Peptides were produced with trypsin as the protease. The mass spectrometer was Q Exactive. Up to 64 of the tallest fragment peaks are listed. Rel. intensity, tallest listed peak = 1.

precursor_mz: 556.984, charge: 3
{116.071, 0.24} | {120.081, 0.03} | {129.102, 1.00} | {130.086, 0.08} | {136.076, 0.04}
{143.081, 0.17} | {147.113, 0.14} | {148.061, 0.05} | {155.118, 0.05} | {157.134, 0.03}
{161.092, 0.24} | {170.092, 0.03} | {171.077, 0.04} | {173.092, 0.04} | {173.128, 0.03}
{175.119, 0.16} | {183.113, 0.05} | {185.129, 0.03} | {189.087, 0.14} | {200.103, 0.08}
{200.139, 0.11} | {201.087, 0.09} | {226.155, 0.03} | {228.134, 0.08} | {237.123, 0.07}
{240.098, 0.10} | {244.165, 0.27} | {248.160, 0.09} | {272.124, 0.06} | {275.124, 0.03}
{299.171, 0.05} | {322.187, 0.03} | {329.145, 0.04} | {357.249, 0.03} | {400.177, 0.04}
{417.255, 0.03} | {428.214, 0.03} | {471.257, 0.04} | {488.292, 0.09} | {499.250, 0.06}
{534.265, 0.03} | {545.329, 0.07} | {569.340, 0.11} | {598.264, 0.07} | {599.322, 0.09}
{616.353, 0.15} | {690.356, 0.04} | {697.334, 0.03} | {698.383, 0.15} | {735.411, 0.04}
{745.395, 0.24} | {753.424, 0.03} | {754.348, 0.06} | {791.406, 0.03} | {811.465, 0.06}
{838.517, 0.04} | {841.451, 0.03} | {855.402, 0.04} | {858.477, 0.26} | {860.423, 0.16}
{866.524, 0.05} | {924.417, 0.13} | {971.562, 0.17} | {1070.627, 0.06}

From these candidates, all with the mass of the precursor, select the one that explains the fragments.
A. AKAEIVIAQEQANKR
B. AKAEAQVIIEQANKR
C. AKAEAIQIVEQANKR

Candidate B.

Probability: 0.99
Explained peaks: y1 = 175.12; b2-NH3 = 183.11; b2 = 200.14; internal AEA = 272.12; internal AQV = 299.17; internal EAQ = 329.15; y3 = 417.26; internal EAQV = 428.21; b5 = 471.26; y4 = 488.29; b6 = 599.32; y5 = 616.35; b7 = 698.38; y13++ = 735.41; y6 = 745.40; b8 = 811.47; y7-NH3 = 841.45; y7 = 858.48; y8 = 971.56; y9 = 1070.63